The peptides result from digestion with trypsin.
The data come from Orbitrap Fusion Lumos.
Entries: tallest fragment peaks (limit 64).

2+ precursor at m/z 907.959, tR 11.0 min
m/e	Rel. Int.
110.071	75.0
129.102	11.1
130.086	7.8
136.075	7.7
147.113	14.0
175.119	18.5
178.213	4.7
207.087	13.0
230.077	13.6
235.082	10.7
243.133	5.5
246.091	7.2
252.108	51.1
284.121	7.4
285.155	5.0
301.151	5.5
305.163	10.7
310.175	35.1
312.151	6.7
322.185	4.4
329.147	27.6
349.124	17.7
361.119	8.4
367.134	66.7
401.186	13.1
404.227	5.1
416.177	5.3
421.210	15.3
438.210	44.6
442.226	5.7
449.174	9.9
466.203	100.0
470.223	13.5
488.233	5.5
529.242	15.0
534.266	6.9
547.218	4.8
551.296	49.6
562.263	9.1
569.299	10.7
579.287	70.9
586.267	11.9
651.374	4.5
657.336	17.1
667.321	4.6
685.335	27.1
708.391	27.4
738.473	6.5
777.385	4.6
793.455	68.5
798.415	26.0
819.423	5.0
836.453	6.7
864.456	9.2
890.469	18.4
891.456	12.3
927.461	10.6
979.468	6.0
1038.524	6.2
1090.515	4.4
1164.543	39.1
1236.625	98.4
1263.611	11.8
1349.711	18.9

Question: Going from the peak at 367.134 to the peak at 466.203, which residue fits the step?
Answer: The residue matching the gap of 99.069 is valine (V), residue mass 99.068.

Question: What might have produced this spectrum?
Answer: {"HNDVIPTMAQGVIEYK": "99%"}

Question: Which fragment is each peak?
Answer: 110.071: immonium H; 129.102: y(1)-H2O; 130.086: y(1)-NH3; 136.075: immonium Y; 147.113: y(1); 230.077: int(ND); 235.082: b(2)-NH3; 243.133: int(IE); 252.108: b(2); 285.155: int(QGV); 310.175: y(2); 329.147: int(NDV); 349.124: b(3)-H2O; 367.134: b(3); 401.186: int(PTMA); 421.210: y(3)-H2O; 438.210: a(4); 442.226: int(NDVI); 449.174: b(4)-NH3; 466.203: b(4); 529.242: int(PTMAQ); 551.296: a(5); 562.263: b(5)-NH3; 579.287: b(5); 586.267: int(PTMAQG); 651.374: y(5); 708.391: y(6); 777.385: b(7); 819.423: y(7)-NH3; 836.453: y(7); 979.468: b(9); 1038.524: y(9); 1164.543: b(11); 1236.625: y(11); 1263.611: b(12); 1349.711: y(12)

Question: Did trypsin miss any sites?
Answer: The peptide contains none.

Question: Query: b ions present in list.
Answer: b2, b3, b4, b5, b7, b9, b11 and b12.

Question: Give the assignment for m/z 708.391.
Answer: Peak at m/z 708.391, assigned y(6): the last 6 residues (GVIEYK), charge 1+.